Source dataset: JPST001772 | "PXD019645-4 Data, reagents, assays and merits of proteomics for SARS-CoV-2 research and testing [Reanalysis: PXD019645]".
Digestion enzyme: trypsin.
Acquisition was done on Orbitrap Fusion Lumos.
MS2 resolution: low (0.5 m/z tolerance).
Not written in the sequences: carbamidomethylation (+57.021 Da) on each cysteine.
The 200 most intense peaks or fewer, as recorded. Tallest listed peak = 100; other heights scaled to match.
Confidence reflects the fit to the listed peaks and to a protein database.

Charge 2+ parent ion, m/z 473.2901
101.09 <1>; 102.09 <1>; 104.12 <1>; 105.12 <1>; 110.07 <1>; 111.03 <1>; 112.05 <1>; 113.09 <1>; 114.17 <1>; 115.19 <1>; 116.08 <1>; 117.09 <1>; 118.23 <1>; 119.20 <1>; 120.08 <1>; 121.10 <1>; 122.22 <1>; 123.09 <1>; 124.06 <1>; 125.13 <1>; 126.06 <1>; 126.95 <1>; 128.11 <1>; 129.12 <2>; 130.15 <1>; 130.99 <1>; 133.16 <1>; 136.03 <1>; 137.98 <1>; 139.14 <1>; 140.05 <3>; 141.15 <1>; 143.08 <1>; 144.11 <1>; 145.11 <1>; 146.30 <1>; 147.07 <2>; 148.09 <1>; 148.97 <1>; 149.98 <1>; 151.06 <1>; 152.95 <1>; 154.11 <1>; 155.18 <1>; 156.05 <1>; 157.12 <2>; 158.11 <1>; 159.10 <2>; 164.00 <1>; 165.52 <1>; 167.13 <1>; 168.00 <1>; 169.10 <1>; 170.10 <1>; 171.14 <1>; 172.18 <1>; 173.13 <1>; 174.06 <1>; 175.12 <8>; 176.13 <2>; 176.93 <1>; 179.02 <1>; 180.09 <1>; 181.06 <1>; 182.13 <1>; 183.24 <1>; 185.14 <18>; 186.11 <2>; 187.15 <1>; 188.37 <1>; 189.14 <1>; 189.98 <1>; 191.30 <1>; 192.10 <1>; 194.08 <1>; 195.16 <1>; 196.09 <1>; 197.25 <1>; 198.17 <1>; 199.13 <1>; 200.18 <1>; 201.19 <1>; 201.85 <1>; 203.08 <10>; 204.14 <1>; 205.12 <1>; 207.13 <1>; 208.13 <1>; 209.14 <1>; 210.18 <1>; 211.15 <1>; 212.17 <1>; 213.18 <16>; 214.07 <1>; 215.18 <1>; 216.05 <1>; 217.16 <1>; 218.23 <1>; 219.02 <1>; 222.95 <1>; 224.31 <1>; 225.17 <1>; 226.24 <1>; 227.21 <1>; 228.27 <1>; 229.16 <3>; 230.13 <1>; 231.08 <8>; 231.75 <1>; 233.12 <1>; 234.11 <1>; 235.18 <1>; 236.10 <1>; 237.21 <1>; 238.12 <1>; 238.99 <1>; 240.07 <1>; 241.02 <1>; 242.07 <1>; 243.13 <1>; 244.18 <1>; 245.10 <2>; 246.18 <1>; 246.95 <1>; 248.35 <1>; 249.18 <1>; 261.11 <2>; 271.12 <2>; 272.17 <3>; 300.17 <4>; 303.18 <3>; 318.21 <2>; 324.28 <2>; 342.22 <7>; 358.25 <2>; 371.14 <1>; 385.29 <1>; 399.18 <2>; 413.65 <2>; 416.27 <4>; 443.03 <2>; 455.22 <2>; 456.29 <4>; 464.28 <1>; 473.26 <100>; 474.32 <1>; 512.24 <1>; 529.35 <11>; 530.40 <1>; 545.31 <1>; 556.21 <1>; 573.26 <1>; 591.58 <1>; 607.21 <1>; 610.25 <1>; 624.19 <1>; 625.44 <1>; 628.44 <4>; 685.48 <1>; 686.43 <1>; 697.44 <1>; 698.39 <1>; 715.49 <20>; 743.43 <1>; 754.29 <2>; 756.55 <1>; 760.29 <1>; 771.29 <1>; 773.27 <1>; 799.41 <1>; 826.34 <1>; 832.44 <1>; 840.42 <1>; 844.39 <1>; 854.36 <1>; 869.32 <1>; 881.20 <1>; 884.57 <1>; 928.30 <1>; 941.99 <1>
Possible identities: {"TESVLIKR": "99%"}
Mods: none | Chemical formula: C41H76N12O13 | Matched intensity: 30% | Backbone bonds with an ion: 6 of 7 | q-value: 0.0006 | Residues the ladder does not order: T1-E2
Matched peaks:
y1-H2O: 157.12
y1: 175.12
a2: 203.08
b2-H2O: 213.18
b2: 231.08
b3-H2O: 300.17
y2: 303.18
b3: 318.21
y6++: 358.25
b4-H2O: 399.18
y3: 416.27
b5-H2O: 512.24
y4: 529.35
y4 iso1: 530.40
y5: 628.44
y6-H2O: 697.44
y6: 715.49